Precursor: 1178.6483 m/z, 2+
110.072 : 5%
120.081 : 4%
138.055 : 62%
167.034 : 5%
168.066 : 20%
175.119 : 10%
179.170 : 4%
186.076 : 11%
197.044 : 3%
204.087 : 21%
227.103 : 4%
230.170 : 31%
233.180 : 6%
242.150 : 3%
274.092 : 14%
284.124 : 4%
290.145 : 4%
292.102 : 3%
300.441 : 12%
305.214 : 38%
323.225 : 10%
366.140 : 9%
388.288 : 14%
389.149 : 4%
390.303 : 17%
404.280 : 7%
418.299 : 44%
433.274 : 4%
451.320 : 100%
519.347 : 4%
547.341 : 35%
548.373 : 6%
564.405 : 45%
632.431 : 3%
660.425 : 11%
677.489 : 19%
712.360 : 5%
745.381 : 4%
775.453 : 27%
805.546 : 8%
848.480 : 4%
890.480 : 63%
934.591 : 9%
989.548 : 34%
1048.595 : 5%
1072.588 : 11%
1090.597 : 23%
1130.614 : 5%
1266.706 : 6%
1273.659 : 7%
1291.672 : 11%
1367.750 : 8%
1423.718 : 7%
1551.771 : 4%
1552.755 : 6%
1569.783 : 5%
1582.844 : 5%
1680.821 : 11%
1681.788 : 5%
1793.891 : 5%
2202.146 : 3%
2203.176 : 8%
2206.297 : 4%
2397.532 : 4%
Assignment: [+304.2071]-LELDDVTSNMEQIIK[+304.2071]
Match probability: 99%
Elemental formula: C90[13C]14H176N20[15N]4O34S
Calculated mass: 2355.2853 Da
Error: -1.4 ppm
Backbone bonds with an ion: 13 of 14
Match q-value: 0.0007
Precursor neutral mass: 2355.282 Da
Residues whose order the peaks leave open: S8-N9
Identified fragments: 451.32 (y1) | 890.48 (b5) | 564.41 (y2) | 418.30 (b1) | 305.21 (intact tag) | 547.34 (b2) | 989.55 (b6) | 775.45 (b4) | 1090.60 (b7) | 677.49 (y3) | 390.30 (a1) | 1291.67 (b9) | 660.43 (b3) | 1072.59 (b7-H2O) | 934.59 (y5) | 1367.75 (y9) | 805.55 (y4) | 1273.66 (b9-H2O) | 1266.71 (y8) | 1048.60 (y6-NH3) | 389.15 (int. MEQ) | 519.35 (a2) | 632.43 (a3) | 242.15 (int. QI)

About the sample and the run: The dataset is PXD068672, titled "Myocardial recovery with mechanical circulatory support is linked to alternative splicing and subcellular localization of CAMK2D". This sample is of Homo sapiens origin. Conditions of this sample: material: left ventricular myocardium. Proteins were proteolysed with trypsin. The instrument used was Q Exactive HF-X. The peak lists were processed by MaxQuant, which moves fragments of known charge to their 1+ m/z.